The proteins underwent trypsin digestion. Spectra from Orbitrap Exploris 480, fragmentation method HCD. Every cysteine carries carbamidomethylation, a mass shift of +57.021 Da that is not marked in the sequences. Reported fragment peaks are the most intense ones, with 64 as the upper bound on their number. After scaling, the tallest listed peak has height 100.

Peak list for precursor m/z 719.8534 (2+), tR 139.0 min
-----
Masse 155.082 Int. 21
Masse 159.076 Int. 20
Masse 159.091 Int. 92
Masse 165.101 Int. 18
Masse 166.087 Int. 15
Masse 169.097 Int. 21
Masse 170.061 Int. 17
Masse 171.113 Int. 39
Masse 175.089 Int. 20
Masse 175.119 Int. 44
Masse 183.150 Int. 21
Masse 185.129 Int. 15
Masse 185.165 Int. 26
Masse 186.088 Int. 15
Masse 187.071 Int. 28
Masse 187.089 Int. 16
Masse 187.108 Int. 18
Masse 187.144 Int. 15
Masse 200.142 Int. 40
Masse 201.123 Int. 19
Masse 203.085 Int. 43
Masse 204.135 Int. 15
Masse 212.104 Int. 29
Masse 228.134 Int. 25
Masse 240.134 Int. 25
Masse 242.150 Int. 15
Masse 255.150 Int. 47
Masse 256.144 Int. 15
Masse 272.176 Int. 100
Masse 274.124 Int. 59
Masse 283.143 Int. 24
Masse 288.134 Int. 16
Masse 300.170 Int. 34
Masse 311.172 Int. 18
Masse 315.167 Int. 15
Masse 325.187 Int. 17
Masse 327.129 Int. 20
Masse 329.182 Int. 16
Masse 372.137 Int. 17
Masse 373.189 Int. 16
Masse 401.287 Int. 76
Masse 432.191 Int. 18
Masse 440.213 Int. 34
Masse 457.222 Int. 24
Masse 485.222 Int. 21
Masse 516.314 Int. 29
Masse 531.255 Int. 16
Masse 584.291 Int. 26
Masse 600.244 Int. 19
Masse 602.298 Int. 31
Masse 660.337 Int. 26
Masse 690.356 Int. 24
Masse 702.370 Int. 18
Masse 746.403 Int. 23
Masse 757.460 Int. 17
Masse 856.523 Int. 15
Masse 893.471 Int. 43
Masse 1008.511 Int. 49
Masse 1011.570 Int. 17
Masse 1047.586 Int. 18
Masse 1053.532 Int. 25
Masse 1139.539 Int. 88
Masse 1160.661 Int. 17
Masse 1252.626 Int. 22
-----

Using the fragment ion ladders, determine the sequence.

Precursor (2+) at m/z 719.8534: neutral mass 1437.692 Da.

y ladder as read from the C-terminus, with water plus a proton (19.018) as the base:
y1 175.119: +156.101 = R
y3 401.287: +226.168 = a mass that would fit L/I + L/I
y4 516.314: +115.027 = a mass that would fit D
y6 746.403: +230.089 = a gap that fits E + T, or M + V (order open)
y7 893.471: +147.068 = F
y9 1139.539: +246.068 = a gap that fits D + M (order open)
y10 1252.626: +113.087 = L/I
Mass difference, last y ion to MH+: 186.07 = W

Result: WL{246.068}F{230.089}{115.027}{226.168}R, incomplete where a mass is shown. Any L could be I.

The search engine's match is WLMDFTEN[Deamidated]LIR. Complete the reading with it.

Gap 246.068 -> MD (246.067)
Gap 230.089 -> TE (230.090)
Gap 115.027 -> N[Deamidated] (115.027)
Gap 226.168 -> LI (226.168)
Whole peptide: calculated 1437.696 Da, measured 1437.692.

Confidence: secure
Labelled peaks: 159.09 (imm(W)); 175.12 (y1); 272.18 (a2); 300.17 (b2); 401.29 (y3); 516.31 (y4); 746.40 (y6); 893.47 (y7); 1139.54 (y9); 1252.63 (y10)